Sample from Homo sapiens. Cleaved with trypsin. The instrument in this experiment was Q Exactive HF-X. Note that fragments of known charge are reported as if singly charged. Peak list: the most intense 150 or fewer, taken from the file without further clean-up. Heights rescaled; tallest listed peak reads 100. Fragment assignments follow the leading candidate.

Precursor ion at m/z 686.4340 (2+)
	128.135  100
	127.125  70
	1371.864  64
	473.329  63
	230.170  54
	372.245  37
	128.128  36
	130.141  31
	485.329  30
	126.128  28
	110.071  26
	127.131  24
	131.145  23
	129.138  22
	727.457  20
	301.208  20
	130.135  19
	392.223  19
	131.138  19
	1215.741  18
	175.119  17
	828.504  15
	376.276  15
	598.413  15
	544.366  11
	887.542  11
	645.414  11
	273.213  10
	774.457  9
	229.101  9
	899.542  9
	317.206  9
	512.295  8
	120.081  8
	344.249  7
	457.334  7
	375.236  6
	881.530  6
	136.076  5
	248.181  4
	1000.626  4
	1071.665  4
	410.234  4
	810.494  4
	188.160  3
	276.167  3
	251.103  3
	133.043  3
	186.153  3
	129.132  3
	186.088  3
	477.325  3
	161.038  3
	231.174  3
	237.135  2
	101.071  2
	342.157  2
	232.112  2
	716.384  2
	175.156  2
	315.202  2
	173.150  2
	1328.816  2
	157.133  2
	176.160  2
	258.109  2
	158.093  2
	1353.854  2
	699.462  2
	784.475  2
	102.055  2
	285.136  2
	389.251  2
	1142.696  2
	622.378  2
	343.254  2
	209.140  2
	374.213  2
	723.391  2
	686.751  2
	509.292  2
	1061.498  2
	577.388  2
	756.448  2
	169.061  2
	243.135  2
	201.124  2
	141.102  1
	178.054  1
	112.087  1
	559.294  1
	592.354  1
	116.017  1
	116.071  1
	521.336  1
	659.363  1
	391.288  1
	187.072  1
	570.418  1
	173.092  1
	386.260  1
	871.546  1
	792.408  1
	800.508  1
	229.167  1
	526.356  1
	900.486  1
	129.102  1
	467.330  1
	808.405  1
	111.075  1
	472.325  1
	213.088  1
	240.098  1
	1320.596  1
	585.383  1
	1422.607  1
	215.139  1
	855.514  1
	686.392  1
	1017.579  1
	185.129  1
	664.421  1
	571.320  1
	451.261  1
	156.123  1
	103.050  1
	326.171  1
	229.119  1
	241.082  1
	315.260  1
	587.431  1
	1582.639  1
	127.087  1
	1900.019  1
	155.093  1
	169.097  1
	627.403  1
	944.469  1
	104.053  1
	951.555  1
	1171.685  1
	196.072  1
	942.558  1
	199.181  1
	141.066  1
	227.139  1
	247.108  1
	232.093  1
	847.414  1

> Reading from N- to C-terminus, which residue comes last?
Lysine, K.

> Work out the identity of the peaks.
{"102.055": "E immonium", "126.128": "reporter", "127.125": "reporter", "127.131": "reporter", "128.128": "reporter", "128.135": "reporter", "129.132": "reporter", "129.138": "reporter", "130.135": "reporter", "130.141": "reporter", "131.138": "reporter", "131.145": "reporter", "141.102": "internal-AP-CO", "157.133": "internal-AI-CO", "169.097": "internal-AP", "173.092": "internal-TA", "185.129": "internal-AI", "215.139": "internal-LE-CO", "230.170": "whole tag", "231.174": "whole tag M+1", "243.135": "internal-LE", "273.213": "a1", "301.208": "b1", "344.249": "a2", "372.245": "b2", "376.276": "y1", "457.334": "a3", "473.329": "y2", "485.329": "b3", "526.356": "y3-H2O", "544.366": "y3", "570.418": "a4", "598.413": "b4", "627.403": "y4-H2O", "645.414": "y4", "699.462": "a5", "727.457": "b5", "756.448": "y5-H2O", "774.457": "y5", "800.508": "a6", "810.494": "b6-H2O", "828.504": "b6", "871.546": "a7", "881.530": "b7-H2O", "887.542": "y6", "899.542": "b7", "1000.626": "y7", "1071.665": "y8", "1371.864": "precursor"}

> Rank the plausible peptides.
[TMT6plex]-AAILETAPK[TMT6plex] (99%)

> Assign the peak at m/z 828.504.
Ion b6 is the peak at m/z 828.504: the first 6 residues (AAILET), charge 1+.

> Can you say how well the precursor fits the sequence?
m/z (calc) = 686.4342; error = -0.3 ppm.

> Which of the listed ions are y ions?
y1, y2, y3, y4, y5, y6, y7 and y8.

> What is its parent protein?
Ribosome-binding protein 1 (RRBP1, Q9P2E9), residues 167 to 175.